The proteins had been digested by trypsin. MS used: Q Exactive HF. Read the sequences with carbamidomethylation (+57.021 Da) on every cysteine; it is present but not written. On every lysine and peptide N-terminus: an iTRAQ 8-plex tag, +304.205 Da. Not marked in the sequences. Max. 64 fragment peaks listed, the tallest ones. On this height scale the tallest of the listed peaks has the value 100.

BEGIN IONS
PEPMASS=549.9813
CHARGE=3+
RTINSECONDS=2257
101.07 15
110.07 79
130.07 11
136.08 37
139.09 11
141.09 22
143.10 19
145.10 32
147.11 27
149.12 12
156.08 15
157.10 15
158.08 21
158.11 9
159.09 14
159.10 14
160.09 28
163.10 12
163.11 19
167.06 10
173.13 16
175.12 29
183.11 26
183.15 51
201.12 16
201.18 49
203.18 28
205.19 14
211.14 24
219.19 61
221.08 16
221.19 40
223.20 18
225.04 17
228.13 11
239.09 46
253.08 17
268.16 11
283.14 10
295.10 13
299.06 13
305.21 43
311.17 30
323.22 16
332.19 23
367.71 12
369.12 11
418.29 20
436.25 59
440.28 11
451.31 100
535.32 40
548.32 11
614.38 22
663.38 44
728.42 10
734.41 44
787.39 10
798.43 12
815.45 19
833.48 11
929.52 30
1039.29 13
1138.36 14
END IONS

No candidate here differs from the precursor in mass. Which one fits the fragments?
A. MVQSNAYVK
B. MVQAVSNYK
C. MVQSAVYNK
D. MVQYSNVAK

Candidate B: MVQAVSNYK. Matches among the b and y ions: 4 for A, 9 for B, 5 for C and 4 for D.

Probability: 0.99
Peak identities:
451.31 → y1
614.38 → y2
728.42 → y3
815.45 → y4
436.25 → b1
535.32 → b2
663.38 → b3
734.41 → b4
833.48 → b5
798.43 → y4-17
101.07 → Q immonium
136.08 → Y immonium